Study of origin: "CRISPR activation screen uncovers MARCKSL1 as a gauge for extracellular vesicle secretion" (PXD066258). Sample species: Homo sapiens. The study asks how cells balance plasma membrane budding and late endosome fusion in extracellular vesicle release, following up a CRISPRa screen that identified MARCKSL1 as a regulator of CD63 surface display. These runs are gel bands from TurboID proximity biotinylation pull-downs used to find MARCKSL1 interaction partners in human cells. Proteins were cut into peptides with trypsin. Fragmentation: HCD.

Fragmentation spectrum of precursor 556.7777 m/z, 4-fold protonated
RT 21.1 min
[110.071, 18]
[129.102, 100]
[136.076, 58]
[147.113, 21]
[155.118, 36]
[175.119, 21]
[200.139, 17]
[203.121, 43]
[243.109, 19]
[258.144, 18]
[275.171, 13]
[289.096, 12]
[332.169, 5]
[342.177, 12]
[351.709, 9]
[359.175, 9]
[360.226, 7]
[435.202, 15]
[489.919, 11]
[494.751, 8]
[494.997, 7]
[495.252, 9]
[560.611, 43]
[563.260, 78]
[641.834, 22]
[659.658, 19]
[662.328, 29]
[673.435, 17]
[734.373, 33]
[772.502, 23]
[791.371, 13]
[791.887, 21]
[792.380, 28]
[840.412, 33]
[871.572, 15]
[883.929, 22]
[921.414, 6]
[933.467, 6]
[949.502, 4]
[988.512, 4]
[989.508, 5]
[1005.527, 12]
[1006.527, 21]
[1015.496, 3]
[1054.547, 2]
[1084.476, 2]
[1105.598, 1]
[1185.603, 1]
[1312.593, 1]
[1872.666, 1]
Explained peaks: a2 = 203.12 | y16^3 = 560.61 | y16^2 = 840.41 | y14^2 = 734.37 | y12^2 = 641.83 | y17^2 = 883.93 | y15^2 = 791.89 | y1 = 175.12 | imm H = 110.07 | y14^3 = 489.92 | b3 = 359.18 | y18^2 = 933.47 | y10-17 = 1015.50
Peptide: VMQVSPDGQHLASGDRSGNLR
Reliability: 0.90
Formula: C90H150N32O32S
Theoretical neutral mass: 2223.0815 Da
Error: +0.1 ppm
Matched intensity: 30%
Source protein: WD repeat-containing protein 62 (WDR62, O43379)
Protein positions: 497-517
Species: Homo sapiens
Neutral mass: 2223.082 Da
Stretches of unproven order: V1-Q3, G8-Q9, H10-L20